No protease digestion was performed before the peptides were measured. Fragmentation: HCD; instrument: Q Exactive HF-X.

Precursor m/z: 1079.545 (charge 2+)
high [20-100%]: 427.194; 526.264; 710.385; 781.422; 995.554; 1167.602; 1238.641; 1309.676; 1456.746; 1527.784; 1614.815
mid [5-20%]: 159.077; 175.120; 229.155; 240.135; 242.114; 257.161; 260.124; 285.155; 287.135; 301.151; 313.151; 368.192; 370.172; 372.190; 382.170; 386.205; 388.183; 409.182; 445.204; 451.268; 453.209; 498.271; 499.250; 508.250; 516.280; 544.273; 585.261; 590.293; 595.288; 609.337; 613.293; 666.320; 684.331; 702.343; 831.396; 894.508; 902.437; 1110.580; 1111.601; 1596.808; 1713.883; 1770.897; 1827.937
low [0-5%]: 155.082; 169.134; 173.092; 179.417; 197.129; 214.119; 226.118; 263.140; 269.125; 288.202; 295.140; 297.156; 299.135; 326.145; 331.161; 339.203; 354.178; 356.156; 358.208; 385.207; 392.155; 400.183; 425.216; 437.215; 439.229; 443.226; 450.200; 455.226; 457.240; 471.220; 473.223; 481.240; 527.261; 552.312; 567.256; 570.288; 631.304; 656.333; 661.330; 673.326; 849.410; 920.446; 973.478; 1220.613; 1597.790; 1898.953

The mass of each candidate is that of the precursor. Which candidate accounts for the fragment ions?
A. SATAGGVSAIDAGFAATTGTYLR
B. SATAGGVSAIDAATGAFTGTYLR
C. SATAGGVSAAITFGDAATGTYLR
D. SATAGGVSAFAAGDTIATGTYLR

D: SATAGGVSAFAAGDTIATGTYLR. b and y ions that find a matching peak: 21 for A, 21 for B, 22 for C and 30 for D.

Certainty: near certain
Identified fragments: y16 = 1614.815, y13 = 1309.676, y14 = 1456.746, y11 = 1167.602, y12 = 1238.641, b6-18 = 427.194, y9 = 995.554, y15 = 1527.784, y7 = 781.422, b7-18 = 526.264, y6 = 710.385, b3-18 = 242.114, y5 = 609.337, b7 = 544.273, y19 = 1827.937, b4-18 = 313.151, b6 = 445.204, y17 = 1713.883, a7 = 516.280, y1 = 175.120, y10 = 1110.580, y8 = 894.508, y18 = 1770.897, b9-18 = 684.331, b8-18 = 613.293, b3 = 260.124, internal AGGV = 285.155, b5-18 = 370.172, y3 = 451.268, b11-18 = 902.437, b10-18 = 831.396, y16-18 = 1596.808, internal TAGG = 287.135, b2 = 159.077, b9 = 702.343, b5 = 388.183, internal ATAG = 301.151, b8 = 631.304, y2 = 288.202, b4 = 331.161, b10 = 849.410, y4 = 552.312, internal AT = 173.092, internal AT-18 = 155.082, b12-18 = 973.478, internal GGV = 214.119, b11 = 920.446, y20 = 1898.953, y16-17 = 1597.790